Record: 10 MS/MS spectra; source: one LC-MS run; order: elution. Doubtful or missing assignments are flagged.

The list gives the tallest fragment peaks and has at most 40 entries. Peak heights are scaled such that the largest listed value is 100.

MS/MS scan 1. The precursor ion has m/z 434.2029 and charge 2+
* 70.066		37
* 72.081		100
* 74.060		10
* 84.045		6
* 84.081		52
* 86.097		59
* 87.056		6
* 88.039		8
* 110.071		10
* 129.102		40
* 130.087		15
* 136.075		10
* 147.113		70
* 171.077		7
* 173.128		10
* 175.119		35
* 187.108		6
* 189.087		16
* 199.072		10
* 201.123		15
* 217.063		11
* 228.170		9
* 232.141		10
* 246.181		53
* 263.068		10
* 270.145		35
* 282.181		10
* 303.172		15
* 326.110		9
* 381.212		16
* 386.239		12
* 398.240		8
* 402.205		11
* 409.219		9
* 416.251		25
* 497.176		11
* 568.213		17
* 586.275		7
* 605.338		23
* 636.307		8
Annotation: 72.081 is Imm-V; 86.097 is Imm-L/I; 175.119 is y1; 568.213 is y5; 201.123 is b2; 497.176 is y4; 173.128 is a2; 282.181 is b3-H2O; 326.110 is y2; 87.056 is Imm-N
ID: LSVAGNC[Trioxidation]R
Certainty: more likely than not, 75%

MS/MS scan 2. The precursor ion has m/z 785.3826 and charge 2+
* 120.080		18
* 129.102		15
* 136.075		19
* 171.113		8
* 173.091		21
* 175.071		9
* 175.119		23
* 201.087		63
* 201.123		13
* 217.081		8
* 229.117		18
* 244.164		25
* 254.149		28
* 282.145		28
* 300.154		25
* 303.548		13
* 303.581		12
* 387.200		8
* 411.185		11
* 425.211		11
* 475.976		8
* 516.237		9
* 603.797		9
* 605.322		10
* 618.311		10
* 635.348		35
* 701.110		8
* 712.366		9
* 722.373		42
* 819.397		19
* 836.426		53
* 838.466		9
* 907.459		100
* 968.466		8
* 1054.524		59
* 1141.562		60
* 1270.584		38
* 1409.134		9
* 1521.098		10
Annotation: 907.459 is y8; 201.087 is b2; 1141.562 is y10; 1054.524 is y9; 836.426 is y7; 722.373 is y6; 1270.584 is y11; 635.348 is y5; 282.145 is b3-H2O; 300.154 is b3; 175.119 is y1; 173.091 is a2; 819.397 is y7-NH3; 136.075 is Imm-Y; 120.080 is Imm-F; 229.117 is int VE; 201.123 is int LS; 425.211 is y3; 411.185 is b4-H2O; 516.237 is b5; 171.113 is int AV; 217.081 is int ES
ID: EAVESFANSPLSYR
Certainty: almost certain, 99%
Species: Bos taurus

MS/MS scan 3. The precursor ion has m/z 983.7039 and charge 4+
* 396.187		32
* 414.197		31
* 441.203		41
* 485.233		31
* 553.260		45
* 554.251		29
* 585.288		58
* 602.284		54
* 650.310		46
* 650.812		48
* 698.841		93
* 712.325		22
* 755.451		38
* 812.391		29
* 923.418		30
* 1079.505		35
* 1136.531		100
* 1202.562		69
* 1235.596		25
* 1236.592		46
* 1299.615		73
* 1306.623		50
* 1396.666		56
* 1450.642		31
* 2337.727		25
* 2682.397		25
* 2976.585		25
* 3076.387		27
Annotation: 698.841 is y12(2+); 1299.615 is y11; 1202.562 is y10; 585.288 is y5; 1396.666 is y12; 650.812 is y11(2+) isotope; 650.310 is y11(2+); 553.260 is y9(2+); 441.203 is int PTNQ; 396.187 is b5-H2O; 485.233 is b6; 414.197 is b5; 554.251 is b7-H2O
ID: AAEAAASAYYNPGNPHNVYMPTNQPPPPPYYPPEDK isolated at M+3
Certainty: less likely, 35%
Alternatives: AAEAAASAYYNPGNPHN[Deamidated]VYMPTNQPPPPPYYPPEDK isolated at M+2 - less likely, 5%; AAEAAASAYYN[Deamidated]PGNPHNVYMPTNQPPPPPYYPPEDK isolated at M+2 - less likely, 5%; AAEAAASAYYNPGN[Deamidated]PHNVYMPTNQPPPPPYYPPEDK isolated at M+2 - less likely, 5%

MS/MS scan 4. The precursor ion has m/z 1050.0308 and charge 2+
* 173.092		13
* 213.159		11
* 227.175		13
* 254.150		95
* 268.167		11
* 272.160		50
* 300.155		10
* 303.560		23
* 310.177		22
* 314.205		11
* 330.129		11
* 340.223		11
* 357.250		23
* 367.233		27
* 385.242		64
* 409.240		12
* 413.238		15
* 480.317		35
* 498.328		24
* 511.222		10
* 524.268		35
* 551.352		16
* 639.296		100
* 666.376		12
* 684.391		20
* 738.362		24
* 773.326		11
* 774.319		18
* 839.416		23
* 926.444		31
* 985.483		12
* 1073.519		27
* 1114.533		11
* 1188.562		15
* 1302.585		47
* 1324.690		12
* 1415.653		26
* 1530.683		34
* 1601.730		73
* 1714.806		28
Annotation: 639.296 is y5; 254.150 is b3-H2O; 1601.730 is y14; 385.242 is b4; 272.160 is b3; 1302.585 is y11; 480.317 is b5-H2O; 524.268 is y4; 1530.683 is y13; 926.444 is y8; 1714.806 is y15; 1073.519 is y9; 367.233 is b4-H2O; 1415.653 is y12; 498.328 is b5; 738.362 is y6; 839.416 is y7; 357.250 is a4; 310.177 is y2; 684.391 is b7; 551.352 is b6-H2O; 413.238 is int LLAD; 1188.562 is y10; 173.092 is b2; 227.175 is int LL; 409.240 is y3; 666.376 is b7-H2O; 330.129 is int VN[Deamidated]D; 213.159 is int VL; 314.205 is int TVL; 300.155 is int LAD
ID: ATVLLADINDFSTVN[Deamidated]DVYK
Certainty: almost certain, 99%
Species: Bos taurus

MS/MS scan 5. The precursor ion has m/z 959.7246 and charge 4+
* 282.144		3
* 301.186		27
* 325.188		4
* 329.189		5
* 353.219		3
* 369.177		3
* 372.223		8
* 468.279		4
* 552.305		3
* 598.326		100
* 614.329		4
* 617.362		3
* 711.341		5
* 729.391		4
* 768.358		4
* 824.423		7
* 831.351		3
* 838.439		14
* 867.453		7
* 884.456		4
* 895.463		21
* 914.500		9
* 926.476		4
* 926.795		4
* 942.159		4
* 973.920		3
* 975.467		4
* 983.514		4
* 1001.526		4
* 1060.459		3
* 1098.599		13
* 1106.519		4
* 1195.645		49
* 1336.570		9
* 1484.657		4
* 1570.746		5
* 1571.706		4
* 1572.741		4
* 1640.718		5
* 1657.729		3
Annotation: 598.326 is y12(2+); 1195.645 is y12; 301.186 is y3; 1098.599 is y11; 914.500 is y9; 1336.570 is b12; 372.223 is y4; 983.514 is y10-H2O; 468.279 is y5-NH3; 325.188 is int PNI; 614.329 is int PANFIA; 975.467 is b9; 1106.519 is b10; 1001.526 is y10; 729.391 is y7-NH3; 1657.729 is b15; 617.362 is b6; 282.144 is int PPS
ID: VSGILFNDEMDDFSSPNIINQFGVPPSPANFIAPGK isolated at M+1
Certainty: more likely than not, 80%

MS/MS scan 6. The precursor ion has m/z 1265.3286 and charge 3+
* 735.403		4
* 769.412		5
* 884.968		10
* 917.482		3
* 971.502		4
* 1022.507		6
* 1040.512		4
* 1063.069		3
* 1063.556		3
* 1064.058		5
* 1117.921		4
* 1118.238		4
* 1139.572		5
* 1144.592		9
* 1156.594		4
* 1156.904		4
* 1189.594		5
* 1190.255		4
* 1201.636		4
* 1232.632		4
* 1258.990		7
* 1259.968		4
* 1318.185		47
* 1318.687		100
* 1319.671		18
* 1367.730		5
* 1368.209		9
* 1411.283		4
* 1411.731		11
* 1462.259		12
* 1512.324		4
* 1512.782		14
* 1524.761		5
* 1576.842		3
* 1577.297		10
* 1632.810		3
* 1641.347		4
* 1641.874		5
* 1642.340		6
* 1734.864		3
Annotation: 1318.687 is y25(2+) isotope; 1318.185 is y25(2+); 884.968 is y17(2+); 1144.592 is y22(2+); 1258.990 is p-NH3(3+); 1367.730 is y26(2+); 1139.572 is b11-H2O; 769.412 is b7; 971.502 is b9; 1040.512 is b10-H2O; 735.403 is y14(2+); 917.482 is y9; 1063.069 is y21(2+)
ID: ILVDAQETTSVPHIYAIGDVAEGRPELTPTAIMAGR isolated at M+2
Certainty: highly likely, 90%
Species: Bos taurus

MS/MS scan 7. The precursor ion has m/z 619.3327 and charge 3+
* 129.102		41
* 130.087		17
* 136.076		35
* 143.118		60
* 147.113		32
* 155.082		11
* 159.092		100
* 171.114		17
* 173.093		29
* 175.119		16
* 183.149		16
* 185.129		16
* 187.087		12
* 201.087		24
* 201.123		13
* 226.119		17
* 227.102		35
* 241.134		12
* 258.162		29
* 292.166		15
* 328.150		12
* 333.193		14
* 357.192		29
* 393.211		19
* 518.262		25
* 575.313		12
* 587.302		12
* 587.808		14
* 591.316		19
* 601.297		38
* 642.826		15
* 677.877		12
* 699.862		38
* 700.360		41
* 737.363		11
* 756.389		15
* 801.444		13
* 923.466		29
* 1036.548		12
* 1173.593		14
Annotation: 159.092 is Imm-W; 143.118 is a2; 129.102 is y1-H2O; 700.360 is y11(2+) isotope; 699.862 is y11(2+); 136.076 is Imm-Y; 147.113 is y1; 357.192 is b3; 923.466 is y7; 171.114 is b2; 226.119 is int PQ; 130.087 is y1-NH3; 642.826 is y10-NH3(2+); 333.193 is y2; 587.808 is y9(2+) isotope; 1036.548 is y8; 587.302 is y9(2+)
ID: GLWVPQHLGIQEYWK isolated at M+2
Certainty: almost certain, 99%
Species: Bos taurus

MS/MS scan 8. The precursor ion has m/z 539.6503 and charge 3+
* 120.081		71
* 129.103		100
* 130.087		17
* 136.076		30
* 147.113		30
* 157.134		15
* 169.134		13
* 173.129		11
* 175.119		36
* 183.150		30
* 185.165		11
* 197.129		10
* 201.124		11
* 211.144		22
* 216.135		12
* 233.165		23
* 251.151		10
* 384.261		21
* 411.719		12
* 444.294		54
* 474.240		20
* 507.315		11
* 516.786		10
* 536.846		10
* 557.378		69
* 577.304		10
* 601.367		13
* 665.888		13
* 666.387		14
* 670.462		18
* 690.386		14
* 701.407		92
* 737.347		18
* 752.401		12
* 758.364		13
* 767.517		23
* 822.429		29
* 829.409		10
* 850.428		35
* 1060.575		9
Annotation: 701.407 is y13(2+); 557.378 is y5; 444.294 is y4; 175.119 is y1; 850.428 is b8; 183.150 is int LP-CO; 822.429 is a8; 767.517 is y7; 211.144 is int LP; 384.261 is y7(2+); 474.240 is b9(2+); 737.347 is b7; 670.462 is y6; 666.387 is y12(2+) isotope; 665.888 is y12(2+); 601.367 is y11(2+); 216.135 is b2; 1060.575 is b10
ID: SKAEELGLPILGVLR with a sodium ion in place of a proton (+21.982 Da) (unlocalised)
Certainty: highly likely, 90%
Species: Bos taurus

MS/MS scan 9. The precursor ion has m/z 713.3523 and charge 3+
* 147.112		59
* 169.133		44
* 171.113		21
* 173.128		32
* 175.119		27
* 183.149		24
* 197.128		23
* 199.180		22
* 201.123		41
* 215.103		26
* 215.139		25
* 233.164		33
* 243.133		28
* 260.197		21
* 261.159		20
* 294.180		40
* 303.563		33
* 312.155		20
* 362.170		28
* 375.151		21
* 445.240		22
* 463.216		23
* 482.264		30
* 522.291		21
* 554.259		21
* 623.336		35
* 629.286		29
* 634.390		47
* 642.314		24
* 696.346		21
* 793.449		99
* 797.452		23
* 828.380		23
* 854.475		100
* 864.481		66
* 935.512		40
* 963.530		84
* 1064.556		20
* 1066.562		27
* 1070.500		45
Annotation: 793.449 is y7; 864.481 is y8; 147.112 is y1; 1070.500 is b11; 935.512 is y9; 294.180 is y2; 623.336 is y5; 1066.562 is y10; 642.314 is b7; 828.380 is b9; 375.151 is b4; 522.291 is y4; 312.155 is int DPV
ID: ASTDPVAADLEMAAGLTDIFK isolated at M+2
Certainty: highly likely, 90%
Species: Bos taurus

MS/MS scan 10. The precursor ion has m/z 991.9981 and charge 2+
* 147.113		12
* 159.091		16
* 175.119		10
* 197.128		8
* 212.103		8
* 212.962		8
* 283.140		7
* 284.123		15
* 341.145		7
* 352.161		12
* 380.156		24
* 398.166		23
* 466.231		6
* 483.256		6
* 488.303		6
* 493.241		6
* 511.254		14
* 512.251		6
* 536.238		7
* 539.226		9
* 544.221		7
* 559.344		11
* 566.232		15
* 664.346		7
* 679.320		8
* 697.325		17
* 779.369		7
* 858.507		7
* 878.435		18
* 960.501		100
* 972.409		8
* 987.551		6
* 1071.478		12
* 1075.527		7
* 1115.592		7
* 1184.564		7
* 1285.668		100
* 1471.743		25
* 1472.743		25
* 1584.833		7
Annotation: 960.501 is y8; 1285.668 is y11; 1472.743 is y12 isotope; 1471.743 is y12; 380.156 is b5-H2O; 398.166 is b5; 697.325 is b7; 159.091 is Imm-W; 284.123 is int PAD; 511.254 is b6; 175.119 is y1; 679.320 is b7-H2O; 212.103 is b3; 1584.833 is y13; 283.140 is b4; 341.145 is int GPAD; 1075.527 is y9; 493.241 is b6-H2O; 483.256 is a6; 512.251 is int DIWP
ID: GGPADIWPLDPLNGAWFR isolated at M+1
Certainty: highly likely, 90%
Species: Bos taurus

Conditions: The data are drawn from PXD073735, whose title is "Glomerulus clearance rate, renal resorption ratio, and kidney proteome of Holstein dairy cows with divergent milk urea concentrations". The material is from Bos taurus. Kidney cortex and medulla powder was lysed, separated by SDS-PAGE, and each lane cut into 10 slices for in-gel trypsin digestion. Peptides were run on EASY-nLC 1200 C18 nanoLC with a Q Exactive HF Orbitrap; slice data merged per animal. Sample details: strain: German Holstein; material: kidney cortex and medulla; medium: total mixed ration, 15% crude protein. The peptides come from proteins digested with trypsin. Measured on Q Exactive HF.